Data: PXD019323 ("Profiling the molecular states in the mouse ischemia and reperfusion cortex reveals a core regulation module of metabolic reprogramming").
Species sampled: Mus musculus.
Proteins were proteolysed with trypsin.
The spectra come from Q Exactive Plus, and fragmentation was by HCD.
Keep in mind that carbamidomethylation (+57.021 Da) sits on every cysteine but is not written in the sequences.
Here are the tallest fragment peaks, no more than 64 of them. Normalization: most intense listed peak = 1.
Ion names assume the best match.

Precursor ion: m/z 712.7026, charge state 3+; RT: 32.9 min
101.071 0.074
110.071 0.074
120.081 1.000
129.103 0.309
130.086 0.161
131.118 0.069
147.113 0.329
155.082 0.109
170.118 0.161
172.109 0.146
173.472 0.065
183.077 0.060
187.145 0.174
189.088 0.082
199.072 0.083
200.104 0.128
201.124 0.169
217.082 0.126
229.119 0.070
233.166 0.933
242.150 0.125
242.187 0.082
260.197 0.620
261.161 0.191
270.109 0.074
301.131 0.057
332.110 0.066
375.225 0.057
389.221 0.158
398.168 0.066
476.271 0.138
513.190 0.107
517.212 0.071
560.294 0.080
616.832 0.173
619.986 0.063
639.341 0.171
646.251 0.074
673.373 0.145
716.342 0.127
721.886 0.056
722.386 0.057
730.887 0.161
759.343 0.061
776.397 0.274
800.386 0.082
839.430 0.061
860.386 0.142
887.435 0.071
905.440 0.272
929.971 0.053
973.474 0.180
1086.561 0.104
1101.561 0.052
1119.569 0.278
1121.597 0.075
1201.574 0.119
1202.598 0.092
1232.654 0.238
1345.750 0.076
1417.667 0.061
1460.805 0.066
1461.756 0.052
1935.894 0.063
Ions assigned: 120.081 = imm. F | 233.166 = a2 | 260.197 = y2 | 147.113 = y1 | 129.103 = y1-H2O | 1119.569 = y8 | 776.397 = y6 | 905.440 = y7 | 1232.654 = y9 | 261.161 = b2 | 616.832 = y9^2 | 639.341 = y5 | 201.124 = internal DL-CO | 730.887 = y11^2 | 130.086 = y1-NH3 | 389.221 = b3 | 172.109 = internal QA-CO | 673.373 = y10^2 | 476.271 = y4 | 200.104 = internal QA | 217.082 = internal SE | 242.150 = internal LQ | 199.072 = internal SE-H2O | 242.187 = y2-H2O | 189.088 = internal SE-CO | 560.294 = y8^2 | 1345.750 = y10 | 110.071 = imm. H | 101.071 = imm. Q | 887.435 = y7-H2O | 229.119 = internal DL | 332.110 = internal SED | 301.131 = internal HY | 375.225 = y3 | 722.386 = y11-H2O^2 iso1 | 721.886 = y11-H2O^2 | 1101.561 = y8-H2O
Proposed sequence: FLQASEDLLK[+86.0368]EHYTDLK
Estimated confidence: probable, 90%
Molecular formula: C97H150N22O32; Precursor mass error: +3.4 ppm; Explained intensity: 75%; Bonds covered: 13 of 16; Order not fixed by the main ion series: F1-L2, A4-E6